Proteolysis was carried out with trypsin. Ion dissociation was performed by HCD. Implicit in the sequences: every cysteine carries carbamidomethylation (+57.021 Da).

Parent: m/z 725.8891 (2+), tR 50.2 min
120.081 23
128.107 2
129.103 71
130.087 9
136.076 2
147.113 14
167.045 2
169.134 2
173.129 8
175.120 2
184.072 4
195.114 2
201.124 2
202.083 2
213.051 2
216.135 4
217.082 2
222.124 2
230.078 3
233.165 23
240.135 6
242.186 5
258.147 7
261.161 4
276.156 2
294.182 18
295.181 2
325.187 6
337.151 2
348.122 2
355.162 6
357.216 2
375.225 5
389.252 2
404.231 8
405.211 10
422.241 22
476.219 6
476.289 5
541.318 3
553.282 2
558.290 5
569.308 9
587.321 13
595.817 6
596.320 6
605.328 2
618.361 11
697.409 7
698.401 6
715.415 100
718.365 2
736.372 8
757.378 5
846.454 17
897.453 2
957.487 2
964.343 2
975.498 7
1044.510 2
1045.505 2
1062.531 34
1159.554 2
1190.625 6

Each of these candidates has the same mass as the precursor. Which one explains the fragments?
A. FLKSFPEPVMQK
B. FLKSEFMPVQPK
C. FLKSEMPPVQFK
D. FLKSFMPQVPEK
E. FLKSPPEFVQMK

It is C, FLKSEMPPVQFK. How many b and y ions match? 8 for A, 10 for B, 15 for C, 9 for D and 9 for E.

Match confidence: 0.99
Fragment annotation:
147.113: y1
294.182: y2
422.241: y3
618.361: y5
715.415: y6
846.454: y7
975.498: y8
1062.531: y9
1190.625: y10
595.817: y10++
261.161: b2
389.252: b3
476.289: b4
605.328: b5
736.372: b6
129.103: y1-H2O
130.087: y1-NH3
404.231: y3-H2O
405.211: y3-NH3
957.487: y8-H2O
1045.505: y9-NH3
587.321: b5-H2O
718.365: b6-H2O
233.165: a2
195.114: int. PP
216.135: int. KS
217.082: int. SE
242.186: int. LK
325.187: int. PVQ
348.122: int. SEM
476.219: int. KSEM
569.308: int. PPVQF
120.081: immonium F
596.320: y10++ isotope